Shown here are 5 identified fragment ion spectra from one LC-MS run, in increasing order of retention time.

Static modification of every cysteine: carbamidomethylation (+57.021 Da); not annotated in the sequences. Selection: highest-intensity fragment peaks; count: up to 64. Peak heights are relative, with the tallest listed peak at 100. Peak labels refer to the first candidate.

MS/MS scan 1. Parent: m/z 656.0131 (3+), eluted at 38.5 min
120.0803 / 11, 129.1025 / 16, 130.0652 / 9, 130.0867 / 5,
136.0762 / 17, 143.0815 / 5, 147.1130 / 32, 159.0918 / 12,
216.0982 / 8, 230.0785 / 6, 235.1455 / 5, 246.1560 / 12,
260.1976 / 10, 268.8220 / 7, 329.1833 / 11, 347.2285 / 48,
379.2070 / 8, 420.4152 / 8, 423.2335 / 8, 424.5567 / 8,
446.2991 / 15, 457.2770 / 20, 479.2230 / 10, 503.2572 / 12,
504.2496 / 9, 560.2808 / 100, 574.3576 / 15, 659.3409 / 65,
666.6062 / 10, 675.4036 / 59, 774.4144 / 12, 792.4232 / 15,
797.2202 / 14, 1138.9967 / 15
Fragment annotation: {"y1 +K": 147.1130, "y2 +I": 260.1976, "y3 +S": 347.2285, "y4 +V": 446.2991, "y5 +Q": 574.3576, "y6 +T": 675.4036, "b4": 457.2770, "b7 +FST": 792.4232, "y1-H2O": 129.1025, "y1-NH3": 130.0867, "b7-H2O": 774.4144, "b8-H2O(2+)": 423.2335, "internal AA": 143.0815, "internal SQ": 216.0982, "internal DN": 230.0785, "internal SQI": 329.1833, "immonium F": 120.0803}
Peptide matches:
1. KSQIFSTAADNQTQVSIK (probable)

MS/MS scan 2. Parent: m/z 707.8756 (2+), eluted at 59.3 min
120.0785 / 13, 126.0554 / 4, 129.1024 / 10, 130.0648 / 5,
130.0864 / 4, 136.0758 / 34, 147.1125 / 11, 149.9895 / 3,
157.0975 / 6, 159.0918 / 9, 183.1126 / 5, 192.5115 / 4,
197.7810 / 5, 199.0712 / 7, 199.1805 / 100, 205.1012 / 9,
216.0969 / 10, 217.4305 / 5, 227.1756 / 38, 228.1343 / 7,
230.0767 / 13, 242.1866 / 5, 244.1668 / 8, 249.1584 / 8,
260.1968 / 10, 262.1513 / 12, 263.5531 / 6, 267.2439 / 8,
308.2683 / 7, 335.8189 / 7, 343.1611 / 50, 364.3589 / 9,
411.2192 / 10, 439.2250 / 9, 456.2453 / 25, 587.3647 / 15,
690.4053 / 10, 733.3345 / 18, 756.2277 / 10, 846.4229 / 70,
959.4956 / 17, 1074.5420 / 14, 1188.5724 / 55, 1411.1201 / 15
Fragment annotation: {"y1 +K": 147.1125, "y2 +I": 260.1968, "y6": 733.3345, "y7 +I": 846.4229, "y8 +I": 959.4956, "y9 +D": 1074.5420, "y10 +N": 1188.5724, "b2 +IL": 227.1756, "b4 +ND": 456.2453, "y1-H2O": 129.1024, "y1-NH3": 130.0864, "y2-H2O": 242.1866, "b4-NH3": 439.2250, "a2": 199.1805, "internal LN": 228.1343, "internal ND": 230.0767, "internal LND": 343.1611}
Peptide matches:
1. ILNDIINEDDIK (confident)

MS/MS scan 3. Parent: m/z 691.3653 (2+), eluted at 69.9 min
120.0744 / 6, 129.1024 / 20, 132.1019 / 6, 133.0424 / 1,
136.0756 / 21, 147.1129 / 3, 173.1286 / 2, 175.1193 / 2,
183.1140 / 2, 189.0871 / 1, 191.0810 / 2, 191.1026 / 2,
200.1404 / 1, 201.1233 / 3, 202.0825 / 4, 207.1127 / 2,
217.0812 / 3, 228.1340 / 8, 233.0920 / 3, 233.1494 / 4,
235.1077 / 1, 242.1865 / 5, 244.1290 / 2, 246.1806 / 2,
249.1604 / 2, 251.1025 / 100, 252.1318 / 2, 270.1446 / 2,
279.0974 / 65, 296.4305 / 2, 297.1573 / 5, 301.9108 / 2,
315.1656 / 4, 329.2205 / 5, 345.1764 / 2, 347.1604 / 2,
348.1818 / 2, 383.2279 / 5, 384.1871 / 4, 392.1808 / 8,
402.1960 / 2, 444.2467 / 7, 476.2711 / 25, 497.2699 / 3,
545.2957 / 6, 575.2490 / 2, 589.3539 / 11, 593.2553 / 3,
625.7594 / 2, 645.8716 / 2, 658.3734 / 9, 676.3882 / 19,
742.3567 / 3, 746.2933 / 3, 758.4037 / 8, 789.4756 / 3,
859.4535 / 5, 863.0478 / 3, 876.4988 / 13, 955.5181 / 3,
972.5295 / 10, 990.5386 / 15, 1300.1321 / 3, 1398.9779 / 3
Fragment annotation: {"y1 +I": 132.1019, "y2 +T": 233.1494, "y4 +KD": 476.2711, "y5 +L": 589.3539, "y6 +S": 676.3882, "y7 +L": 789.4756, "y8 +S": 876.4988, "y9 +N": 990.5386, "b2 +DY": 279.0974, "b3 +I": 392.1808, "b5 +NS": 593.2553, "y6-H2O": 658.3734, "y9-H2O": 972.5295, "b5-H2O": 575.2490, "a2": 251.1025, "internal SL-CO": 173.1286, "internal SL-H2O": 183.1140, "internal DT-CO": 189.0871, "internal IN-CO": 200.1404, "internal SL": 201.1233, "internal NS": 202.0825, "internal DT": 217.0812, "internal IN": 228.1340, "internal LK": 242.1865, "internal KD": 244.1290, "internal INS-H2O": 297.1573, "internal INS": 315.1656, "internal SLK": 329.2205, "internal KDT": 345.1764, "internal NSLS": 402.1960, "internal SLKD": 444.2467, "immonium Y": 136.0756}
Peptide matches:
1. DYINSLSLKDTI (confident)

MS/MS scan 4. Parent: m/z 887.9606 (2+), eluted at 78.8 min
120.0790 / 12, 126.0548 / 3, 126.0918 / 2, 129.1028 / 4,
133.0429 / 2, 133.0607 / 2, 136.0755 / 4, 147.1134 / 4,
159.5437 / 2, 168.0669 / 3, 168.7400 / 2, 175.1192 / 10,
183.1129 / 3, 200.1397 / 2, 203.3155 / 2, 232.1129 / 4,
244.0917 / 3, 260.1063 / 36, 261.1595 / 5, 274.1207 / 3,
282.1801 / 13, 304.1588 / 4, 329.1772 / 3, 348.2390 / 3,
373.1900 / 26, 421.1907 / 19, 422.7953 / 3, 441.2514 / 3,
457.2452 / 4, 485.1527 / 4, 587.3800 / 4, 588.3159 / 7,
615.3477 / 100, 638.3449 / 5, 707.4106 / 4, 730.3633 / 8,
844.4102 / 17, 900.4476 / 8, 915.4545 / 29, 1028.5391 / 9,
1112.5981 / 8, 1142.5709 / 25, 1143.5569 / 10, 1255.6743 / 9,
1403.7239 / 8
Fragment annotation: {"y1 +R": 175.1192, "y2 +E": 304.1588, "y5 +PTI": 615.3477, "y6 +D": 730.3633, "y7 +N": 844.4102, "y8 +A": 915.4545, "y9 +L": 1028.5391, "y10 +N": 1142.5709, "y11 +L": 1255.6743, "b2 +VC": 260.1063, "b3 +L": 373.1900, "b10-NH3": 1143.5569, "a2": 232.1129, "internal LF": 261.1595, "internal CL": 274.1207, "internal CLF": 421.1907, "immonium F": 120.0790, "immonium C(cam)": 133.0429}
Peptide matches:
1. VCLFLNLANDPTIER (confident)

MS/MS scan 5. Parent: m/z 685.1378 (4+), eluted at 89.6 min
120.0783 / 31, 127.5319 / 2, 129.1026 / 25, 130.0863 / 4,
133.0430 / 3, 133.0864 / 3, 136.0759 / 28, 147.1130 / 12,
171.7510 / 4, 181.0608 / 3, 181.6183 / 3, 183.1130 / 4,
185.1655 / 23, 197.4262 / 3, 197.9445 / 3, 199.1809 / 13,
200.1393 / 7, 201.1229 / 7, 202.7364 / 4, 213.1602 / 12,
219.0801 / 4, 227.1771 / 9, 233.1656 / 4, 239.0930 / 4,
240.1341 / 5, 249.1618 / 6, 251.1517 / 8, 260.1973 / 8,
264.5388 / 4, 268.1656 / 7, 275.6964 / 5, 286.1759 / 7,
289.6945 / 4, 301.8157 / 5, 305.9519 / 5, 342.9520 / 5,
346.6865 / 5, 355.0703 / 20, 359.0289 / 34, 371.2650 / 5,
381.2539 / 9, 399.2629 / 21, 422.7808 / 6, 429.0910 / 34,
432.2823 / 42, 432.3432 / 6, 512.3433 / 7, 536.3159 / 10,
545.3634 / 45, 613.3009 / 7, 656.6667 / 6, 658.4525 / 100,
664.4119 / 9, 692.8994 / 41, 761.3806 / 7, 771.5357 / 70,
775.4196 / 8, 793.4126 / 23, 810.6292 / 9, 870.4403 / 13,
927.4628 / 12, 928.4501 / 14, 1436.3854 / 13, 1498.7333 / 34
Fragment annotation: {"y1 +K": 147.1130, "y2 +I": 260.1973, "y4 +TA": 432.2823, "y5 +L": 545.3634, "y6 +I": 658.4525, "y7 +L": 771.5357, "b2 +IV": 213.1602, "b13": 1498.7333, "b15(2+) +LQ": 870.4403, "b16(2+) +N": 927.4628, "y1-H2O": 129.1026, "y1-NH3": 130.0863, "a2": 185.1655, "internal LL-CO": 199.1809, "internal LL": 227.1771, "internal LH": 251.1517, "internal LTA-H2O": 268.1656, "internal LTA": 286.1759, "internal ILTA": 399.2629}
Peptide matches:
1. IVLHNSEFSDNKNLQNLLILTAIK (probable)

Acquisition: Sampled organism(s): Plasmodium falciparum 3D7. Sample conditions: strain: 3D7; material: schizont-stage parasites (saponin-lysed infected erythrocytes); treatment: vehicle (DMSO); time: 11 hours labelling, 34 to 45 hours post-invasion; medium: RPMI 1640 with Albumax II; extract: YnMyr-labelled proteins, neutravidin enriched. Digest: trypsin. Mass spectrometer used: Q Exactive.